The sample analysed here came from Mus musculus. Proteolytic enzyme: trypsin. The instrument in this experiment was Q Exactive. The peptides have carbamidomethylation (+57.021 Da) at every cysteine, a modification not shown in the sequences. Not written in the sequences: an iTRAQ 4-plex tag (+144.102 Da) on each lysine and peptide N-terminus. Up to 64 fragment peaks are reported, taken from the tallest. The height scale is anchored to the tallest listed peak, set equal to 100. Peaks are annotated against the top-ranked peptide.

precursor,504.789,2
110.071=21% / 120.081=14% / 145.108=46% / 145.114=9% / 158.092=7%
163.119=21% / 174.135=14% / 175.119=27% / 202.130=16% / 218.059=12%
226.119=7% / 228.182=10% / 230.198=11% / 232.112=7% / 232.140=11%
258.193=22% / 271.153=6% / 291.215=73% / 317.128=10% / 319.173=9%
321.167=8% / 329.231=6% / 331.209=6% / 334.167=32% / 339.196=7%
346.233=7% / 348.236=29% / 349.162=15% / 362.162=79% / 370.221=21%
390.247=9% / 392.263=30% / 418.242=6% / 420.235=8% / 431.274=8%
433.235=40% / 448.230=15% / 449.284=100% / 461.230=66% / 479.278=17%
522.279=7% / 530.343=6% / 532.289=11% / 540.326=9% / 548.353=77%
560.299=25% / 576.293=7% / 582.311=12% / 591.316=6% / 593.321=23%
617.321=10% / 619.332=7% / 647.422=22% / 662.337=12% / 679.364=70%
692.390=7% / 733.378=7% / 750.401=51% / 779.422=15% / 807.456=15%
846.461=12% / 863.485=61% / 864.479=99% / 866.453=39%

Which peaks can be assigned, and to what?
* 449.284 = y(3)
* 362.162 = b(2)
* 548.353 = y(4)
* 291.215 = y(1)
* 461.230 = b(3)
* 145.108 = cleaved tag
* 433.235 = a(3)
* 334.167 = a(2)
* 392.263 = y(2)
* 560.299 = b(4)
* 647.422 = y(5)
* 202.130 = b(1)
* 807.456 = y(6)
* 174.135 = a(1)
* 617.321 = b(5)
* 431.274 = y(3)-18
* 530.343 = y(4)-18

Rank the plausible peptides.
GCVVGTK
Confidence: very high, 99%

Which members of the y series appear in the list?
y1, y2, y3, y4, y5 and y6.

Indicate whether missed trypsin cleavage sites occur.
Missed cleavages: none.

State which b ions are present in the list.
b1, b2, b3, b4 and b5.

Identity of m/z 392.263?
m/z 392.263 is labelled y(2), which refers to the last 2 residues (TK), charge 1+.